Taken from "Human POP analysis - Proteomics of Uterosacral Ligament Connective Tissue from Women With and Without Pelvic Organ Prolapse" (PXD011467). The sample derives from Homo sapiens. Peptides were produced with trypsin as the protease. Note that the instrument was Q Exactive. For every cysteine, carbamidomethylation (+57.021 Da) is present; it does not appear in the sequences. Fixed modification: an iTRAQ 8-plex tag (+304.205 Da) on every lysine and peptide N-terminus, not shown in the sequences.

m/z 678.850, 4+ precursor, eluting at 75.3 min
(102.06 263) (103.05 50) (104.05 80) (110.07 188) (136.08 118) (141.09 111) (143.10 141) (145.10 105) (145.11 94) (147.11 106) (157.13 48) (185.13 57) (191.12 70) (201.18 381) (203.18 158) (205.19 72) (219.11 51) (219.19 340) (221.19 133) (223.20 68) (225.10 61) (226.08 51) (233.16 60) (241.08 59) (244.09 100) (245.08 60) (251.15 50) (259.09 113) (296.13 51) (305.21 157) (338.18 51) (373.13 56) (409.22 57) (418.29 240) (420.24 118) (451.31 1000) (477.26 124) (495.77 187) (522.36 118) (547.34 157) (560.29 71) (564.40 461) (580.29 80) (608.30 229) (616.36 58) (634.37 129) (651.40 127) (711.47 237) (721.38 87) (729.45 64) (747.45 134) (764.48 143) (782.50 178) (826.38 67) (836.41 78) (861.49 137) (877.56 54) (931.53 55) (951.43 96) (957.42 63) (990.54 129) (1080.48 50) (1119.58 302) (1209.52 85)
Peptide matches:
#1 DGMLDDEEFALASHLIEAK [0.99]
Calculated mass: 2711.3938 Da | Share of listed intensity explained: 38% | Bonds covered: 13 of 18 | Taxon: Homo sapiens | Neutral mass: 2711.371 Da | Stretches of unproven order: F9-H14
Peak assignments: 451.31 [y1] | 522.36 [y2] | 651.40 [y3] | 764.48 [y4] | 877.56 [y5] | 420.24 [b1] | 477.26 [b2] | 608.30 [b3] | 721.38 [b4] | 836.41 [b5] | 951.43 [b6] | 1080.48 [b7] | 1209.52 [b8] | 634.37 [y3-NH3] | 747.45 [y4-NH3] | 296.13 [internal-ASH] | 338.18 [internal-SHL] | 409.22 [internal-LASH] | 102.06 [imm E] | 104.05 [imm M] | 110.07 [imm H]